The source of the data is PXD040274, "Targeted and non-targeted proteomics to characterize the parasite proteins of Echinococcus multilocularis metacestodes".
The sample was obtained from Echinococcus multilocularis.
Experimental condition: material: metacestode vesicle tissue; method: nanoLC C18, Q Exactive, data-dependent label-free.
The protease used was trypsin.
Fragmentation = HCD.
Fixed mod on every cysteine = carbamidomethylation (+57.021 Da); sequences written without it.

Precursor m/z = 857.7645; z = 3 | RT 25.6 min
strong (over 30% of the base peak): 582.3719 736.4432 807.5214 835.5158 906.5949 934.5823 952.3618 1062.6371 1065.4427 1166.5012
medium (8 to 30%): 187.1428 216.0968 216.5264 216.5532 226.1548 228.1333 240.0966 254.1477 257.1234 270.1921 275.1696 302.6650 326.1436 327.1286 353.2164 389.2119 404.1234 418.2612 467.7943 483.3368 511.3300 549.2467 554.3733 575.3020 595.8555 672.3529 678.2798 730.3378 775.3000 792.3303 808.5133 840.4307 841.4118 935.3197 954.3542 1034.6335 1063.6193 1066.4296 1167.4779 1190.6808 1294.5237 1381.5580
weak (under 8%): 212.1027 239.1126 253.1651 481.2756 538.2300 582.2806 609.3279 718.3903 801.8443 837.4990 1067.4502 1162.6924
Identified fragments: 275.1696 y3 +GAK; 389.2119 y4 +N; 549.2467 y5 +C; 678.2798 y6 +E; 792.3303 y7 +N; 952.3618 y8 +C; 1065.4427 y9 +I; 1166.5012 y10 +T; 1381.5580 y12 +SQ; 270.1921 b2 +LR; 511.3300 b4 +QI; 582.3719 b5 +A; 736.4432 b7 +PG; 835.5158 b8 +V; 418.2612 b8^2+; 934.5823 b9 +V; 467.7943 b9^2+; 1062.6371 b10 +Q; 1190.6808 b11 +Q; 595.8555 b11^2+; 775.3000 y7-17; 935.3197 y8-17; 253.1651 b2-17; 483.3368 a4; 554.3733 a5; 807.5214 a8; 216.0968 internal QS; 228.1333 internal VQ; 254.1477 internal PGV; 257.1234 internal QQ; 353.2164 internal PGVV; 404.1234 internal CNE; 481.2756 internal PGVVQ
Candidates:
1. LRQIAPGVVQQSQTICNECNGAK [99%]
Modifications: only the fixed ones; Precursor error: +0.9 ppm; Bond coverage: 16 of 22; Organism: Echinococcus multilocularis